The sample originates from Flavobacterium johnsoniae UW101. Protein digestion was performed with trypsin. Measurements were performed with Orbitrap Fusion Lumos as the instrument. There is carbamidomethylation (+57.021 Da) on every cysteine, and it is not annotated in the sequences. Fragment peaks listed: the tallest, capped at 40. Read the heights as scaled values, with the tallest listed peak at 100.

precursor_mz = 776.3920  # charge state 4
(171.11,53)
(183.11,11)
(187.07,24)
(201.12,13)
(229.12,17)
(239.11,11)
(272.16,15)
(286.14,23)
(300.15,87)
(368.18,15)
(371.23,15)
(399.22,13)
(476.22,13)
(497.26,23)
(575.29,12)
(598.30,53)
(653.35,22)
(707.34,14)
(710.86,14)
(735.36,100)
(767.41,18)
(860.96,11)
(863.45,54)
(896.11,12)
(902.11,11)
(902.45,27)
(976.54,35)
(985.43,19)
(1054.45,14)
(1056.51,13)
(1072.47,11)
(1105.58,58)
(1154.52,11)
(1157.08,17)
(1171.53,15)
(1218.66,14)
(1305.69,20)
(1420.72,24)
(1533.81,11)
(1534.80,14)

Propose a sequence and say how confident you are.
IGEVPGTHTVNYDSVIDSIEIKHTAHNR - very high

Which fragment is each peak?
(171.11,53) b2
(183.11,11) internal TV-H2O
(187.07,24) internal GE
(201.12,13) internal TV
(229.12,17) internal EV
(239.11,11) internal TH
(272.16,15) a3
(286.14,23) internal GEV
(300.15,87) b3
(368.18,15) y6++
(371.23,15) a4
(399.22,13) b4
(476.22,13) ?
(497.26,23) y4
(575.29,12) ?
(598.30,53) y5
(653.35,22) y11++
(707.34,14) ?
(710.86,14) y12++
(735.36,100) y6
(767.41,18) y13++
(860.96,11) ?
(863.45,54) y7
(896.11,12) ?
(902.11,11) y24+++
(902.45,27) y24+++ iso1
(976.54,35) y8
(985.43,19) ?
(1054.45,14) ?
(1056.51,13) y18++
(1072.47,11) ?
(1105.58,58) ?
(1154.52,11) ?
(1157.08,17) ?
(1171.53,15) ?
(1218.66,14) y10
(1305.69,20) y11
(1420.72,24) y12
(1533.81,11) y13
(1534.80,14) y13 iso1

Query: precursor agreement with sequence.
Computed m/z 776.3955, giving -4.6 ppm error.

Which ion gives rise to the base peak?
At m/z 735.36: y6, corresponding to the last 6 residues (HTAHNR), charge 1+.

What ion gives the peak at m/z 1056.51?
The ion at m/z 1056.51 is y18++, corresponding to the last 18 residues (NYDSVIDSIEIKHTAHNR), charge 2+.

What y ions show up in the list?
y4, y5, y6, y7, y8, y10, y11, y12, y13, y18 and y24.